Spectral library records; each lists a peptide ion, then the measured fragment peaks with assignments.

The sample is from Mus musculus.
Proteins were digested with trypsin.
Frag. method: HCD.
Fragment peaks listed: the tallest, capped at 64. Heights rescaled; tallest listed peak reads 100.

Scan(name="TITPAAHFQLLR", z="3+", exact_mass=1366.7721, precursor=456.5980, ions=[(187.144,100,"a2"),(86.097,58,"imm L/I"),(526.804,28,"y9^2"),(70.066,25,"imm P"),(120.081,24,"imm F"),(215.139,24,"b2"),(175.119,17,"y1"),(129.102,16),(110.072,15,"imm H"),(136.076,15),(101.071,14,"imm Q"),(407.241,14,"y6^2"),(676.415,14,"y5"),(147.113,13),(207.590,12),(84.081,12),(207.578,11),(173.128,11),(72.081,11),(478.277,10,"y8^2"),(171.113,10,"int TP-CO"),(303.296,10),(577.328,10,"y10^2"),(529.347,9,"y4"),(74.061,9,"a1"),(201.123,9),(84.045,9,"imm Q-NH3"),(244.166,9),(442.759,8,"y7^2"),(130.086,7),(102.055,7),(169.097,7,"int PA"),(286.176,7),(233.165,7),(199.108,6,"int TP"),(813.471,6,"y6"),(229.119,6),(141.102,6,"int PA-CO"),(270.144,6,"int TPA"),(143.118,6),(197.129,6,"b2-H2O"),(229.155,6),(240.134,5,"int PAA"),(142.123,5),(351.538,4,"y9^3"),(252.134,4,"int TPA-H2O"),(209.103,4,"int AH"),(260.197,4),(169.134,4),(653.328,4),(425.244,4),(155.082,4),(269.162,3),(199.180,3,"int LL-CO"),(356.194,3),(129.066,2),(130.050,2),(713.363,2),(127.087,2),(227.175,2,"int LL"),(228.135,2),(316.188,2,"b3"),(377.194,2,"int PAAH"),(115.087,2)])
Conf.: firm